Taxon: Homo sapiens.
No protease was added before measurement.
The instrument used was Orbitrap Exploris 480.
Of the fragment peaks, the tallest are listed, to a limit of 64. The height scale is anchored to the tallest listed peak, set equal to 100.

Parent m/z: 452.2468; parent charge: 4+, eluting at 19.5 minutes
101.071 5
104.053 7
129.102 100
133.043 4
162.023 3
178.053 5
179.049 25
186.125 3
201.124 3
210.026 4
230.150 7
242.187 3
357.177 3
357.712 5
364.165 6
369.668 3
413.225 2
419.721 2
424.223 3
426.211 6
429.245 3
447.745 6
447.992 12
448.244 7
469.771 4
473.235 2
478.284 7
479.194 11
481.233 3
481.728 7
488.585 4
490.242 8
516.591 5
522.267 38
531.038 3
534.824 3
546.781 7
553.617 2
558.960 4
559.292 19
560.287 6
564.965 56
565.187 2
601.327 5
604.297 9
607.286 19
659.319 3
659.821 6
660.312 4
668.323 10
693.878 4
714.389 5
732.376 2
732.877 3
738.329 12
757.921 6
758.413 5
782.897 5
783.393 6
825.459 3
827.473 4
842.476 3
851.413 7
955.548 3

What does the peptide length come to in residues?
Peptide length = 15 residues.

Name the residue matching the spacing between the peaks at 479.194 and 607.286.
Observed difference: 128.092. Matching residue: lysine (K). Residue mass: 128.095.

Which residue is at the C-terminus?
Cysteine, written C.

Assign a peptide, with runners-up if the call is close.
IKTKQDIQIMKDGKC[+57.0215] [almost certain]

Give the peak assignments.
mz,ion
101.071,immonium Q
104.053,immonium M
133.043,immonium C(cam)
179.049,y1
186.125,internal GK
230.150,internal KT
242.187,b2
357.177,internal QDI
357.712,b6^2
364.165,y3
369.668,y6^2
426.211,y7^2
429.245,internal KDGK
447.745,p-H2O^4
447.992,p-NH3^4
448.244,p-NH3^4 13C
469.771,b8-NH3^2
473.235,internal TKQD
478.284,b8^2
479.194,y4
481.233,y8-H2O^2
481.728,y8-NH3^2
488.585,y12^3
490.242,y8^2
522.267,y13^3
534.824,b9^2
546.781,y9^2
564.965,y14^3
604.297,y10^2
607.286,y5
659.319,y11-H2O^2
668.323,y11^2
732.376,y12^2
732.877,y12^2 13C
738.329,y6
782.897,y13^2
783.393,y13^2 13C
851.413,y7

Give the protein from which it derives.
Serine protease inhibitor Kazal-type 4 (SPINK4, O60575), residues 72 to 86.

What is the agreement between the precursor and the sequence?
A theoretical m/z of 452.2458 puts the error at +2.3 ppm.

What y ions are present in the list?
y1, y3, y4, y5, y6, y7, y8, y9, y10, y11, y12, y13 and y14.

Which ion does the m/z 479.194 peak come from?
The peak at m/z 479.194 is y4: the last 4 residues (DGKC), charge 1+.